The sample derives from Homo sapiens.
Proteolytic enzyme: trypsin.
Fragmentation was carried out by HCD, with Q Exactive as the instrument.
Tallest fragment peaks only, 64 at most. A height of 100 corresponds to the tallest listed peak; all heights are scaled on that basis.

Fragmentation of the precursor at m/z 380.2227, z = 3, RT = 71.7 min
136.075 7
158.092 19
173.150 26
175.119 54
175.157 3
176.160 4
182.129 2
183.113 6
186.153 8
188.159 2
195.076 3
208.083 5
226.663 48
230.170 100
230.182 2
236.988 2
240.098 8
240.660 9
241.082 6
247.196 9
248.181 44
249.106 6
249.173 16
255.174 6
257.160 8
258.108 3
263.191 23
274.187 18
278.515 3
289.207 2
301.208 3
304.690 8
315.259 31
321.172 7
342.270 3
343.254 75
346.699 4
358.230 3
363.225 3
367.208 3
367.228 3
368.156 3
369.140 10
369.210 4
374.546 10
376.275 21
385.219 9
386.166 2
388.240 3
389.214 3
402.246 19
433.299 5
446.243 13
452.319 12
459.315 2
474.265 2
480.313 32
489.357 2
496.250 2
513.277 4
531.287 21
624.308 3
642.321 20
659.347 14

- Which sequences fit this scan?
  (tmt)-LHQEQVR
ID confidence: 99%

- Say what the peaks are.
  175.119 -> y1 | 274.187 -> y2 | 402.246 -> y3 | 531.287 -> y4 | 659.347 -> y5 | 343.254 -> b1 | 480.313 -> b2 | 240.660 -> b2++ | 304.690 -> b3++ | 369.210 -> b4++ | 158.092 -> y1-NH3 | 257.160 -> y2-NH3 | 385.219 -> y3-NH3 | 513.277 -> y4-H2O | 642.321 -> y5-NH3 | 321.172 -> y5-H2O++ | 474.265 -> b6-NH3++ | 315.259 -> a1 | 452.319 -> a2 | 374.546 -> precursor-NH3+++ | 240.098 -> QE-H2O internal | 258.108 -> QE internal | 368.156 -> QEQ-H2O internal | 386.166 -> QEQ internal | 230.170 -> tag ion

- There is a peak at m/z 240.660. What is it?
  m/z 240.660 is due to b2++, that is, the first 2 residues (LH), charge 2+.

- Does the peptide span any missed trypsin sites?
  Zero missed sites.

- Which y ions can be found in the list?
  y1, y2, y3, y4 and y5.